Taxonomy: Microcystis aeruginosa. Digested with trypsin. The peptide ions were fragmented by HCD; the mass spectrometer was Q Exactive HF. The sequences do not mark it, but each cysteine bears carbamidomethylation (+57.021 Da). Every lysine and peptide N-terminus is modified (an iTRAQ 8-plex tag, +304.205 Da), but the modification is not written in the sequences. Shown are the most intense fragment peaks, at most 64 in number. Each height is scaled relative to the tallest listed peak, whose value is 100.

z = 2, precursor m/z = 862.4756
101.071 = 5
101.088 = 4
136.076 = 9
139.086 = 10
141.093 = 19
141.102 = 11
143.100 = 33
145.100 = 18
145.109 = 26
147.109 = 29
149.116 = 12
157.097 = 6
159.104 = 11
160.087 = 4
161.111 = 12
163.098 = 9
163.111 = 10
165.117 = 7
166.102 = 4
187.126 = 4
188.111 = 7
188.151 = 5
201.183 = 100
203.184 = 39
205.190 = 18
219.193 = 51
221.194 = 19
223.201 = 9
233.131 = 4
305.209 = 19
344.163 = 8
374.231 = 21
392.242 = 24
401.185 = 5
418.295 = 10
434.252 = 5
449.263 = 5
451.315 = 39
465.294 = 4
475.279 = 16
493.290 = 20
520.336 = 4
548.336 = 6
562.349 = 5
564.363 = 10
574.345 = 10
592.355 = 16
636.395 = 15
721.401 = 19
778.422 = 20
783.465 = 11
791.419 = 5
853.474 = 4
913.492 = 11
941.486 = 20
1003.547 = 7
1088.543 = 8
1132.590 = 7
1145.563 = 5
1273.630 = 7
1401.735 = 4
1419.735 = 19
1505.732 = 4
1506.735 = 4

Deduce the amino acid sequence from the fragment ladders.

Neutral mass 1722.937 Da (precursor m/z 862.4756, 2+).

y ions in order from the C-terminus, measured from water plus a proton (19.018):
y1 451.315: +432.297 = K(+304.21)
y3 636.395: +185.080 = possibly A + N, or G + Q
y4 783.465: +147.070 = F
y6 1003.547: +220.082 = possibly G + Y
y7 1132.590: +129.043 = E
Last y ion to whole peptide (MH+): 591.35 = possibly M + R, after taking off the terminal +304.21

Reading from the N-terminal end, the b series starts at a proton (1.007):
b1 392.242: +391.235 = S with the terminal +304.21
b2 493.290: +101.048 = T
b3 592.355: +99.065 = V
b4 721.401: +129.046 = E
b5 778.422: +57.021 = G
b6 941.486: +163.064 = Y
b7 1088.543: +147.057 = F
b8 1145.563: +57.020 = G
b9 1273.630: +128.067 = Q
From the final b ion to the full peptide (MH+, water subtracted): 432.30 = K(+304.21)

The matching sequence is STVEGYFGQK, which has a calculated mass of 1722.940 Da.

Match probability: 99%
Peak labels: y1 at 451.32, b1 at 392.24, b6 at 941.49, b5 at 778.42, b2 at 493.29, intact tag at 305.21, b4 at 721.40, b2-H2O at 475.28, b3 at 592.36, y3 at 636.40, a6 at 913.49, y4 at 783.47, b3-H2O at 574.35, a3 at 564.36, imm. Y at 136.08, b7 at 1088.54, y7 at 1132.59, y6 at 1003.55, b9 at 1273.63, y2-NH3 at 562.35, b8 at 1145.56, imm. Q at 101.07, parent-H2O 2+ at 853.47, a2 at 465.29